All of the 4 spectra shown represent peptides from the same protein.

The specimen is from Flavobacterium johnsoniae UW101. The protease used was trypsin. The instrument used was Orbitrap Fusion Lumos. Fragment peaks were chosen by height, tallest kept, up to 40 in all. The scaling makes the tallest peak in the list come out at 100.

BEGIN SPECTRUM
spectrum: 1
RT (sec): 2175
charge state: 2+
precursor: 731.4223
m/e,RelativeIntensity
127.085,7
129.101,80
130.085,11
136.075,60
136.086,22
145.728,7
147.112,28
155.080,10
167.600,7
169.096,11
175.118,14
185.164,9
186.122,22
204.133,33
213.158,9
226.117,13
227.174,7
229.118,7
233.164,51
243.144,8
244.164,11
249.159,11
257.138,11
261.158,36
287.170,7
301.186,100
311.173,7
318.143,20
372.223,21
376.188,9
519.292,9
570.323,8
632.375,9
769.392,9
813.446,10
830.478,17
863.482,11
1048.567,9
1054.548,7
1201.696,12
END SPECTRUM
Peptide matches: {"LFLDNKVLFAPGK": "confident, 99%"}
Annotated peaks: 127.085 int(PG-CO), 129.101 y1-H2O, 130.085 y1-NH3, 147.112 y1, 155.080 int(PG), 169.096 int(AP), 185.164 int(VL-CO), 186.122 y2-H2O, 204.133 y2, 213.158 int(VL), 226.117 int(APG), 229.118 int(LD), 233.164 a2, 243.144 int(NK), 261.158 b2, 301.186 y3, 372.223 y4, 376.188 int(FLD), 519.292 y5, 632.375 y6, 813.446 b7-NH3, 830.478 b7, 1201.696 y11

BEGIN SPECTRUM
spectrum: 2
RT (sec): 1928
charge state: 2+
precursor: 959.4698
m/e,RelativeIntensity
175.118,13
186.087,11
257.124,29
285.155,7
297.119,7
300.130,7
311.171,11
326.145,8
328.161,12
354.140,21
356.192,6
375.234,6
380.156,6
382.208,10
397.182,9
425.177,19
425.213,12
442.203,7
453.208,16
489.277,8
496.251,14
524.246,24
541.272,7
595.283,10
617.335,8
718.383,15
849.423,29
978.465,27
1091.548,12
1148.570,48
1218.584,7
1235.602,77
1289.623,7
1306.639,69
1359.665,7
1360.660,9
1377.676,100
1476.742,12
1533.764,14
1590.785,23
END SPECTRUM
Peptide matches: {"AANAGGVAASGLEMTQNSIR": "confident, 99%"}
Annotated peaks: 175.118 y1, 186.087 int(AN), 257.124 b3, 285.155 int(AGGV), 300.130 int(NAGG), 328.161 b4, 375.234 y3, 425.177 b6-NH3, 442.203 b6, 489.277 y4, 524.246 b7-NH3, 541.272 b7, 595.283 b8-NH3, 617.335 y5, 718.383 y6, 849.423 y7, 978.465 y8, 1091.548 y9, 1148.570 y10, 1218.584 y11-NH3, 1235.602 y11, 1289.623 y12-NH3, 1306.639 y12, 1359.665 y13-H2O, 1360.660 y13-NH3, 1377.676 y13, 1476.742 y14, 1533.764 y15, 1590.785 y16

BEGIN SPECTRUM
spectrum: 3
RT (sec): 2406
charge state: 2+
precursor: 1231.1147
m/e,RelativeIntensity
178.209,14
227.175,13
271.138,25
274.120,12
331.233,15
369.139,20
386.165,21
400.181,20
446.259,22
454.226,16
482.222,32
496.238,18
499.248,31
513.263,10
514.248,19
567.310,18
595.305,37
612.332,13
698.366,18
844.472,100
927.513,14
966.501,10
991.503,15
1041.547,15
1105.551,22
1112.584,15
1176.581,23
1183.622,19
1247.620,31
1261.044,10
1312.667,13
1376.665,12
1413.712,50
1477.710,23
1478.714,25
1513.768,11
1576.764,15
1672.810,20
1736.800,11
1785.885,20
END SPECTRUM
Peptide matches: {"LIDNGVLC[Carbamidomethyl]VTEAANM[Oxidation]PSTLDAIK": "confident, 99%"}
Annotated peaks: 227.175 b2, 271.138 int(NGV), 274.120 int(LC[Carbamidomethyl]), 331.233 y3, 386.165 int(DNGV), 400.181 int(IDNG), 446.259 y4, 496.238 b5-NH3, 513.263 b5, 514.248 int(PSTLD), 595.305 b6-NH3, 612.332 b6, 844.472 y8, 927.513 y9-CH4SO, 966.501 b9-H2O, 991.503 y9, 1041.547 y10-CH4SO, 1105.551 y10, 1112.584 y11-CH4SO, 1176.581 y11, 1183.622 y12-CH4SO, 1247.620 y12, 1312.667 y13-CH4SO, 1376.665 y13, 1413.712 y14-CH4SO, 1477.710 y14, 1478.714 y14 iso1, 1576.764 y15, 1672.810 y16-CH4SO, 1736.800 y16, 1785.885 y17-CH4SO

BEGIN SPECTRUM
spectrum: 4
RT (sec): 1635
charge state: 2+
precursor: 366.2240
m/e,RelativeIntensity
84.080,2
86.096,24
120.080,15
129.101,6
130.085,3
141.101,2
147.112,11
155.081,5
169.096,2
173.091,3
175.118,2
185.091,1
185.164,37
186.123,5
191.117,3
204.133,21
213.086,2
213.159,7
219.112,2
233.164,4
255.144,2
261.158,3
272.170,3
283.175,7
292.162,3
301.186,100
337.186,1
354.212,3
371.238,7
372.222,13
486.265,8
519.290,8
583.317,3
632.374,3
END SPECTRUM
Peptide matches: {"VLFAPGK": "confident, 99%"}
Annotated peaks: 84.080 immonium K-NH3, 86.096 immonium L/I, 120.080 immonium F, 129.101 y1-H2O, 130.085 y1-NH3, 141.101 int(AP-CO), 147.112 y1, 155.081 int(PG), 169.096 int(AP), 185.164 a2, 186.123 y2-H2O, 191.117 int(FA-CO), 204.133 y2, 213.159 b2, 219.112 int(FA), 233.164 int(LF-CO), 261.158 int(LF), 283.175 y3-H2O, 301.186 y3, 354.212 y4-H2O, 372.222 y4, 519.290 y5, 632.374 y6

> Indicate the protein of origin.
Glutamate dehydrogenase (Fjoh_0708, A5FM33).

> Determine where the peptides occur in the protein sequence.
LIDNGVLCVTEAANMPSTLDAIK (334-356), LFLDNKVLFAPGK (357-369), VLFAPGK (363-369), AANAGGVAASGLEMTQNSIR (370-389).

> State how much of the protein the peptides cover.
That is 56 of 447 residues, so 13%.